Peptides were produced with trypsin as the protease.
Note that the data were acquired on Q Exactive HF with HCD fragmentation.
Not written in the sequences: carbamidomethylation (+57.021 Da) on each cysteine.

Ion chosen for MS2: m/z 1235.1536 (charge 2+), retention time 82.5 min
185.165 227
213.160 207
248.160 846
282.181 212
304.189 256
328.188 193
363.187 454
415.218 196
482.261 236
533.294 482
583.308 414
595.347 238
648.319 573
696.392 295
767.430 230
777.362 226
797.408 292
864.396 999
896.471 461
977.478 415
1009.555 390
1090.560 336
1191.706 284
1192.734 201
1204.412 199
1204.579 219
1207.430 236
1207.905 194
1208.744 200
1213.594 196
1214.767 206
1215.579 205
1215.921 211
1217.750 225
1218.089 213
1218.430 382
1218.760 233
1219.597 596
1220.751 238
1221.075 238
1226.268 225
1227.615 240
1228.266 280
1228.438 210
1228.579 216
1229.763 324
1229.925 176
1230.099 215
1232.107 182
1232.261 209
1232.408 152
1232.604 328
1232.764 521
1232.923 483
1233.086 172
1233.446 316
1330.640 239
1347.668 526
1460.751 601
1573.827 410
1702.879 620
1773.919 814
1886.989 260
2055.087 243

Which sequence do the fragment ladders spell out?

Precursor: m/z 1235.1536; charge: 2+; neutral mass: 2468.293 Da.

The y ladder begins at 19.018 (water plus a proton) and is read from the C-terminus:
y2 248.160: +229.142 = perhaps K + T (order unknown)
y3 363.187: +115.027 = a mass that would fit D
y5 533.294: +170.107 = perhaps A + V, or G + L/I (order unknown)
y6 648.319: +115.025 = a mass that would fit D
y7 777.362: +129.043 = E
y8 864.396: +87.034 = S
y9 977.478: +113.082 = L/I
y10 1090.560: +113.082 = L/I
y11 1219.597: +129.037 = E
y12 1347.668: +128.071 = Q
y13 1460.751: +113.083 = L/I
y14 1573.827: +113.076 = L/I
y15 1702.879: +129.052 = E
y16 1773.919: +71.040 = A
y17 1886.989: +113.070 = L/I
y19 2055.087: +168.098 = perhaps A + P (order unknown)
Step from the last y ion to MH+: 414.21 = a gap, left open

Reading from the N-terminal end, the b series starts at a proton (1.007):
b2 213.160: +212.153 = perhaps L/I + V (order unknown)
b3 328.188: +115.028 = D
b4 415.218: +87.030 = S
b6 583.308: +168.090 = perhaps A + P (order unknown)
b7 696.392: +113.084 = L/I
b8 767.430: +71.038 = A
b9 896.471: +129.041 = E
b10 1009.555: +113.084 = L/I

Combined: <gap 212.153>DS<gap 168.090>LAELLQELLSE<gap 115.025><gap 170.107><gap 115.027><gap 229.142>. These steps give only the mass of each gap. L = Leu or Ile.

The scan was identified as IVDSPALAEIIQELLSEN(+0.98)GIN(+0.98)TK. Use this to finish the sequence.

Gap 212.153 -> IV (212.152)
Gap 168.090 -> PA (168.090)
Gap 115.025 -> N(+0.98) (115.027)
Gap 170.107 -> GI (170.106)
Gap 115.027 -> N(+0.98) (115.027)
Gap 229.142 -> TK (229.143)
Whole peptide: calculated 2468.290 Da, measured 2468.293.

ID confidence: very high
Peak identities: 864.396: y8; 248.160: y2; 1773.919: y16; 1702.879: y15; 1460.751: y13; 1219.597: y11; 648.319: y6; 1347.668: y12; 533.294: y5; 896.471: b9; 363.187: y3; 977.478: y9; 583.308: b6; 1573.827: y14; 1009.555: b10; 1090.560: y10; 696.392: b7; 1886.989: y17; 2055.087: y19; 1330.640: y12-NH3; 595.347: internal-PALAEI; 482.261: internal-PALAE; 767.430: b8; 185.165: a2; 777.362: y7; 282.181: internal-PAL; 213.160: b2; 415.218: b4; 328.188: b3